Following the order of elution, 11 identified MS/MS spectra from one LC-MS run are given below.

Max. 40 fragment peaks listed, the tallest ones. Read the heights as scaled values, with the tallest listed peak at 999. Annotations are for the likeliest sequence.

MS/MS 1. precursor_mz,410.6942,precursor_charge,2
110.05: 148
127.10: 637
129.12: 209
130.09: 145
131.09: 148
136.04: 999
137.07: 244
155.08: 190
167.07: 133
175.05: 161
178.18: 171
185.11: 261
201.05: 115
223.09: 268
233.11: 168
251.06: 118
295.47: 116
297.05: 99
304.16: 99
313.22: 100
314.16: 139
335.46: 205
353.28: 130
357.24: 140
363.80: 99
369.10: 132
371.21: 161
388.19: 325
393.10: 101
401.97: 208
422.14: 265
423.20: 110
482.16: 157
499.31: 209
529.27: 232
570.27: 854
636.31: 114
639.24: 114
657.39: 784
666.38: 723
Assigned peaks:
m/z 570.27: y5
m/z 657.39: y6
m/z 223.09: a2
m/z 185.11: y1
m/z 499.31: y4
m/z 401.97: precursor-H2O^2
m/z 233.11: b2-H2O
m/z 371.21: y3
m/z 314.16: y2
m/z 251.06: b2
m/z 636.31: b6
m/z 304.16: b3-H2O
Candidates:
1. YSAQGER[Label:13C(6)15N(4)]: 99%
Mods: a heavy SILAC label on R7 | Calculated monoisotopic mass: 819.3750 Da | Precursor error: -1.5 ppm | Share of listed intensity explained: 35% | Cleavages seen: 6 of 6 | Protein's organism: Homo sapiens | Order not shown by the fragments: none

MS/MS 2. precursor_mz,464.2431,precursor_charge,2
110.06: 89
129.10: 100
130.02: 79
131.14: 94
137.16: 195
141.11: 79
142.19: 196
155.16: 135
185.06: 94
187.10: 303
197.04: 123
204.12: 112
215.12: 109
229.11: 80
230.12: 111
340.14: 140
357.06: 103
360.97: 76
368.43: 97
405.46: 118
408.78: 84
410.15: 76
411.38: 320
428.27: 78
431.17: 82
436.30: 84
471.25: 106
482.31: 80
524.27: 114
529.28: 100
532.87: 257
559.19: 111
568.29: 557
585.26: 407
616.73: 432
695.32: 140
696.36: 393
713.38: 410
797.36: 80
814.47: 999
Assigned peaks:
m/z 814.47: y7
m/z 568.29: y5-NH3
m/z 713.38: y6
m/z 585.26: y5
m/z 696.36: y6-NH3
m/z 187.10: a2
m/z 137.16: y1-H2O
m/z 340.14: y3-NH3
m/z 695.32: y6-H2O
m/z 155.16: y1
m/z 197.04: b2-H2O
m/z 215.12: b2
m/z 471.25: y4
m/z 357.06: y3 or y6^2
m/z 797.36: y7-NH3
Candidates:
1. ITQNNAMK[Label:13C(6)15N(2)]: 99%
Mods: a heavy SILAC label on K8 | Calculated monoisotopic mass: 926.4735 Da | Precursor error: -2.0 ppm | Share of listed intensity explained: 57% | Cleavages seen: 5 of 7 | Protein's organism: Homo sapiens | Order not shown by the fragments: N5-M7

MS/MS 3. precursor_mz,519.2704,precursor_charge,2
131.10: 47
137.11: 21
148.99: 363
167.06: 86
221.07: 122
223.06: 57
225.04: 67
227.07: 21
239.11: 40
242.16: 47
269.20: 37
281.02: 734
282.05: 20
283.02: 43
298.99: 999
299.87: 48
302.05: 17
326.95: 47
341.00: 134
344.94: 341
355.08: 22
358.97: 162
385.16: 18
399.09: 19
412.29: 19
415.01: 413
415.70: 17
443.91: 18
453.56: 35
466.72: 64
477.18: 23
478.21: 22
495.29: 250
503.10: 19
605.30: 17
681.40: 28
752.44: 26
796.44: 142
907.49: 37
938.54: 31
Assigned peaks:
m/z 495.29: y4
m/z 796.44: y7
m/z 341.00: y6^2
m/z 225.04: b2-NH3
m/z 242.16: b2
m/z 239.11: y4-H2O^2
m/z 269.20: y2
m/z 907.49: y8-NH3
m/z 681.40: y6
m/z 752.44: b7-NH3
m/z 137.11: y1-H2O
Candidates:
1. LQDSVPENK[Label:13C(6)15N(2)]: 85%
Mods: a heavy SILAC label on K9 | Calculated monoisotopic mass: 1036.5280 Da | Precursor error: -1.7 ppm | Share of listed intensity explained: 18% | Cleavages seen: 4 of 8 | Protein's organism: Homo sapiens | Order not shown by the fragments: L1-Q2, S4-V5, P6-E7, N8-K9

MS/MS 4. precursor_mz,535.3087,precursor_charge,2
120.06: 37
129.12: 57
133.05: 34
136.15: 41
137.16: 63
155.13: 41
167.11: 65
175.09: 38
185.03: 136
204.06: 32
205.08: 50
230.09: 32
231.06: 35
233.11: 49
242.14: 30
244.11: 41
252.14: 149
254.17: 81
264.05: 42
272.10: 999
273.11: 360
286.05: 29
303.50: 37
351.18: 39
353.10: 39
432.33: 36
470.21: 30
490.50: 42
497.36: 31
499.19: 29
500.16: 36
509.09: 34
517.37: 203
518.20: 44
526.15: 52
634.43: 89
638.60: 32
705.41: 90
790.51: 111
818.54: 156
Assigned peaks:
m/z 818.54: b8
m/z 252.14: y2
m/z 790.51: a8
m/z 705.41: b7
m/z 634.43: b6
m/z 254.17: b2
m/z 137.16: y1-H2O
m/z 155.13: y1
m/z 351.18: b3
Candidates:
1. R[Label:13C(6)15N(4)]SPPADAIPK[Label:13C(6)15N(2)]: 99%
Mods: a heavy SILAC label on R1 and a heavy SILAC label on K10 | Calculated monoisotopic mass: 1068.6047 Da | Precursor error: -1.7 ppm | Share of listed intensity explained: 23% | Cleavages seen: 6 of 9 | Protein's organism: Homo sapiens | Order not shown by the fragments: R1-S2, P4-D6

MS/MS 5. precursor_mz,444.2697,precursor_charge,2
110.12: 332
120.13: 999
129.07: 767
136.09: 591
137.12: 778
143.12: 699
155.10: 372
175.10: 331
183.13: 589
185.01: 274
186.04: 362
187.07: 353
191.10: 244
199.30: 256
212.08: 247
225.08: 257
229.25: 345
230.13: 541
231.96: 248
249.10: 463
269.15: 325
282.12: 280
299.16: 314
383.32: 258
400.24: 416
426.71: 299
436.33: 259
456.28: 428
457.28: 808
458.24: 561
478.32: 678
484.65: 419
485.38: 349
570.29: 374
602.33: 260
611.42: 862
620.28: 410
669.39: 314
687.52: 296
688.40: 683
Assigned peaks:
m/z 129.07: b2
m/z 688.40: y6
m/z 478.32: y4
m/z 282.12: y2
m/z 185.01: y1
Candidates:
1. AGAPLPVPR[Label:13C(6)15N(4)]: 85%
Mods: a heavy SILAC label on R9 | Calculated monoisotopic mass: 886.5264 Da | Precursor error: -1.8 ppm | Share of listed intensity explained: 15% | Cleavages seen: 5 of 8 | Protein's organism: Homo sapiens | Order not shown by the fragments: A1-G2, P4-L5, P6-V7

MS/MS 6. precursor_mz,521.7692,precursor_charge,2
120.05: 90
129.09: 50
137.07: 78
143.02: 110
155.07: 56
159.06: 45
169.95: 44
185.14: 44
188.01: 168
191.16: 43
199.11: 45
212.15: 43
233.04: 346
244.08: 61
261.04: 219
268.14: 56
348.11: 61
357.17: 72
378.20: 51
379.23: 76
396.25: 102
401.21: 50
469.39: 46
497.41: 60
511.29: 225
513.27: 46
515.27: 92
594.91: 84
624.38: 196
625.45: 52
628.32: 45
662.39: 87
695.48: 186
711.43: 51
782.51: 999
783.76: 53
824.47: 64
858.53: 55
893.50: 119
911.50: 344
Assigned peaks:
m/z 782.51: y7
m/z 233.04: a2
m/z 911.50: y8
m/z 511.29: y4
m/z 261.04: b2
m/z 624.38: y5
m/z 695.48: y6
m/z 893.50: y8-H2O
m/z 396.25: y3
m/z 137.07: y1-H2O
m/z 379.23: y3-NH3
m/z 244.08: b2-NH3
m/z 348.11: b3
m/z 268.14: y2
m/z 155.07: y1
m/z 625.45: y5 13C
m/z 378.20: y3-H2O
m/z 401.21: b4-H2O
Candidates:
1. MESALDQLK[Label:13C(6)15N(2)]: 99%
Mods: a heavy SILAC label on K9 | Calculated monoisotopic mass: 1041.5256 Da | Precursor error: -1.7 ppm | Share of listed intensity explained: 70% | Cleavages seen: 8 of 8 | Protein's organism: Homo sapiens | Order not shown by the fragments: none

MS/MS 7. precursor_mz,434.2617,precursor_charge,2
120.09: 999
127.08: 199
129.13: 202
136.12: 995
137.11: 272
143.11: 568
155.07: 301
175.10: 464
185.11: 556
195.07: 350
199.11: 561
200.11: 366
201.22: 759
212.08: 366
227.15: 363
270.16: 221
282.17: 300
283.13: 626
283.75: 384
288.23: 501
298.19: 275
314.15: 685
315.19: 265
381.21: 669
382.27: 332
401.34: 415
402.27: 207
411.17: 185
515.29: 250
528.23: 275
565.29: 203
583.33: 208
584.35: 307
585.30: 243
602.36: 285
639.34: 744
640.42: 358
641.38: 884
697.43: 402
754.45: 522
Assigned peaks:
m/z 641.38: y5
m/z 314.15: y2
m/z 199.11: a2
m/z 185.11: y1
m/z 754.45: y6
m/z 227.15: b2
m/z 528.23: y4
m/z 411.17: y3-H2O
Candidates:
1. ILLVDER[Label:13C(6)15N(4)]: 99%
Mods: a heavy SILAC label on R7 | Calculated monoisotopic mass: 866.5101 Da | Precursor error: -1.4 ppm | Share of listed intensity explained: 24% | Cleavages seen: 5 of 6 | Protein's organism: Homo sapiens | Order not shown by the fragments: V4-D5

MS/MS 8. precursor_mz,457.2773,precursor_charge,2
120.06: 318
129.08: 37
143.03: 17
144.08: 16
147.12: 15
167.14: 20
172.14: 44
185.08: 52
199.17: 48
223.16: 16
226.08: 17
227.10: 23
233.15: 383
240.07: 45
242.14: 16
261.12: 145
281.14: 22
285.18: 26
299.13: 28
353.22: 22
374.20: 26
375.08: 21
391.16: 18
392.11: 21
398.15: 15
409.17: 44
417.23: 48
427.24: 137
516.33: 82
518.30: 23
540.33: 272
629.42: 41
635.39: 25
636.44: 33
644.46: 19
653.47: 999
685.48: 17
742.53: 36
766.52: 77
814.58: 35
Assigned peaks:
m/z 653.47: y5
m/z 233.15: a2
m/z 540.33: y4
m/z 261.12: b2
m/z 427.24: y3
m/z 766.52: y6
m/z 185.08: y1
m/z 409.17: y3-H2O
m/z 636.44: y5-NH3
m/z 299.13: y2
m/z 374.20: b3
m/z 635.39: y5-H2O
m/z 281.14: y2-H2O
m/z 167.14: y1-H2O
Candidates:
1. FILIQNR[Label:13C(6)15N(4)]: 99%
Mods: a heavy SILAC label on R7 | Calculated monoisotopic mass: 912.5421 Da | Precursor error: -2.2 ppm | Share of listed intensity explained: 69% | Cleavages seen: 6 of 6 | Protein's organism: Homo sapiens | Order not shown by the fragments: none

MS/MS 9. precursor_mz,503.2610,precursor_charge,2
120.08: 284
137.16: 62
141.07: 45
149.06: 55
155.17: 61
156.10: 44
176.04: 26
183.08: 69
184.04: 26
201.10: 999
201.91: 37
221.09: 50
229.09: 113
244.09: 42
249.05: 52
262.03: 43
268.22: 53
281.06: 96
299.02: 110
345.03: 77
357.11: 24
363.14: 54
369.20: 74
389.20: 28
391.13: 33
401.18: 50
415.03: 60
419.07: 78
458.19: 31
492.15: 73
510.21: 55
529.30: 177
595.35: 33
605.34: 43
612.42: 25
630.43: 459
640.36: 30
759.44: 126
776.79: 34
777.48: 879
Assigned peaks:
m/z 201.10: a2
m/z 777.48: y6
m/z 630.43: y5
m/z 120.08: imm(F)
m/z 529.30: y4
m/z 759.44: y6-H2O
m/z 229.09: b2
m/z 369.20: y3
m/z 137.16: y1-H2O
m/z 155.17: y1
m/z 268.22: y2
m/z 389.20: y6^2
m/z 612.42: y5-H2O
Candidates:
1. DLFTC[Carbamidomethyl]TIK[Label:13C(6)15N(2)]: 99%
Mods: carbamidomethylation on C5 and a heavy SILAC label on K8 | Calculated monoisotopic mass: 1004.5092 Da | Precursor error: -1.8 ppm | Share of listed intensity explained: 71% | Cleavages seen: 6 of 7 | Protein's organism: Homo sapiens | Order not shown by the fragments: D1-L2

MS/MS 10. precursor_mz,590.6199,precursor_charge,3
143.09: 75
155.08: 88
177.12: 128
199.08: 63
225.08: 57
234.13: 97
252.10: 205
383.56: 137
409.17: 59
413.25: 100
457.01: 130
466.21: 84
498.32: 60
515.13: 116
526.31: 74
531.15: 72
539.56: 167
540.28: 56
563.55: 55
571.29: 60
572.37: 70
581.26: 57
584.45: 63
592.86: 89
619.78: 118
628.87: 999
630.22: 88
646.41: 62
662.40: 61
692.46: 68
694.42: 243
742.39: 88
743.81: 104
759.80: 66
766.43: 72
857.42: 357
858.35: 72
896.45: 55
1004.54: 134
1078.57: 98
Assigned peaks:
m/z 628.87: b10^2
m/z 857.42: b7
m/z 694.42: b11^2
m/z 252.10: y2
m/z 539.56: b13^3
m/z 383.56: y6^2
m/z 1004.54: b8
m/z 457.01: y7^2
m/z 619.78: b10-H2O^2
m/z 515.13: y8^2
m/z 743.81: y12-H2O^2
m/z 413.25: b3
m/z 234.13: y2-H2O
m/z 742.39: b6
m/z 155.08: y1
m/z 526.31: b4
m/z 858.35: b7 13C
m/z 766.43: y6
m/z 572.37: y9^2
m/z 759.80: b12^2
m/z 498.32: a4
m/z 571.29: b9^2
m/z 896.45: y7-NH3
Candidates:
1. R[Label:13C(6)15N(4)]VFITDDFHDMMPK[Label:13C(6)15N(2)]: 99%
Mods: a heavy SILAC label on R1 and a heavy SILAC label on K14 | Calculated monoisotopic mass: 1768.8396 Da | Precursor error: -1.0 ppm | Share of listed intensity explained: 75% | Cleavages seen: 11 of 13 | Protein's organism: Homo sapiens | Order not shown by the fragments: R1-F3

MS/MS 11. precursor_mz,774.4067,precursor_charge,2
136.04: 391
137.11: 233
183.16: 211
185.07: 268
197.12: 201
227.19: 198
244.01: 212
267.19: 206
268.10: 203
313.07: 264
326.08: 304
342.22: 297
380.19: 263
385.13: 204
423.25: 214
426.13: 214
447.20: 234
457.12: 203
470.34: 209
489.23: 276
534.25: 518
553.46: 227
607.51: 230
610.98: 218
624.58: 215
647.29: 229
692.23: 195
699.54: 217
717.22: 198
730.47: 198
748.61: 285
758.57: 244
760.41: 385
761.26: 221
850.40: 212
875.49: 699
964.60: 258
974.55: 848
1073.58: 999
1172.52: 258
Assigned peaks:
m/z 1073.58: y8
m/z 974.55: y7
m/z 875.49: y6
m/z 534.25: y3
m/z 136.04: imm(Y)
m/z 760.41: y5
m/z 185.07: y1
m/z 1172.52: y9
m/z 447.20: a6
m/z 647.29: y4
m/z 761.26: y5 13C
m/z 457.12: b6-H2O
Candidates:
1. GSSGSVVVDLLYWR[Label:13C(6)15N(4)]: 99%
Mods: a heavy SILAC label on R14 | Calculated monoisotopic mass: 1546.8019 Da | Precursor error: -2.0 ppm | Share of listed intensity explained: 45% | Cleavages seen: 8 of 13 | Protein's organism: Homo sapiens | Order not shown by the fragments: G1-S5, Y12-W13

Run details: Sample source (organism): Homo sapiens. Peptides were generated by digestion with trypsin. Fragmentation was carried out by HCD, with Orbitrap Ascend as the instrument. MS2 resolution: low (0.5 m/z tolerance).